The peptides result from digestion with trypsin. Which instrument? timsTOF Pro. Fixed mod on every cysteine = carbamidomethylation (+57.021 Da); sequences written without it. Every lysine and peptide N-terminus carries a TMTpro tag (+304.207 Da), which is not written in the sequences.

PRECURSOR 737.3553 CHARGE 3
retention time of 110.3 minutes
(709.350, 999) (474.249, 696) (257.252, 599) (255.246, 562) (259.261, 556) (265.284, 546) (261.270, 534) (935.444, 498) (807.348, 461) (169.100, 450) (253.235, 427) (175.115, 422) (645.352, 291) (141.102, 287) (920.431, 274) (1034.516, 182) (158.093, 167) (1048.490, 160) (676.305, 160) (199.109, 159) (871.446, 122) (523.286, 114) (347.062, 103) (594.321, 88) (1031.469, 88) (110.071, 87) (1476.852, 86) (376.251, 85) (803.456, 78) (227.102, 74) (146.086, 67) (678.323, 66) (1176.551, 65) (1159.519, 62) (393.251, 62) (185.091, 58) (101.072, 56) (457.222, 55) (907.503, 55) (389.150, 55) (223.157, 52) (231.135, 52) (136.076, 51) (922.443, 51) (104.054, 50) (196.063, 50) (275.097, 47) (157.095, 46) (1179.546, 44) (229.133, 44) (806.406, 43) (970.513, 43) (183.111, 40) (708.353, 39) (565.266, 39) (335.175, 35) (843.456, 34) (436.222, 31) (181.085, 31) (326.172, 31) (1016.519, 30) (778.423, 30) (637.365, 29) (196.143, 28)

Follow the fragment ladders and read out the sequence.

The uncharged mass of the precursor at m/z 737.3553 (3+) is 2209.044 Da.

Take water plus a proton (19.018) as the start and read the y series from the C-terminus:
y 474.249: +455.231 = a gap, left open
y 676.305: +202.056 = perhaps D + S (order unknown)
y 807.348: +131.043 = M
y 920.431: +113.083 = L/I
y 1048.490: +128.059 = Q
y 1176.551: +128.061 = Q
Intact peptide (MH+) less the final y ion: 1033.50 = a gap, left open

Starting from a proton (1.007), the b series reads from the N-terminus:
b1 376.251: +375.244 = A with the terminal +304.21
b2 523.286: +147.035 = M(+15.99)
b3 594.321: +71.035 = A
b4 709.350: +115.029 = D
b5 806.406: +97.056 = P
b6 935.444: +129.038 = E
b7 1034.516: +99.072 = V

Putting the steps together: AM(ox)ADPEVQQLM<gap 202.056><gap 455.231>. This is not a full sequence. L stands for leucine or isoleucine, which have the same mass.

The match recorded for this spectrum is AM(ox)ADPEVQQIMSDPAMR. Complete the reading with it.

SD weighs 202.059, for the gap of 202.056.
PAMR weighs 455.231, for the gap of 455.231.
Its calculated mass is 2209.050 Da, and the precursor gives 2209.044.

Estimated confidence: 99%
Fragment ions: 101.072 (imm(Q)), 104.054 (imm(M)), 158.093 (y(1)-NH3), 326.172 (int. PEV), 376.251 (b(1)), 457.222 (y(4)-NH3), 474.249 (y(4)), 523.286 (b(2)), 594.321 (b(3)), 645.352 (b(4)-CH4SO), 676.305 (y(6)), 709.350 (b(4)), 806.406 (b(5)), 807.348 (y(7)), 871.446 (b(6)-CH4SO), 920.431 (y(8)), 935.444 (b(6)), 970.513 (b(7)-CH4SO), 1031.469 (y(9)-NH3), 1034.516 (b(7)), 1048.490 (y(9)), 1159.519 (y(10)-NH3), 1176.551 (y(10))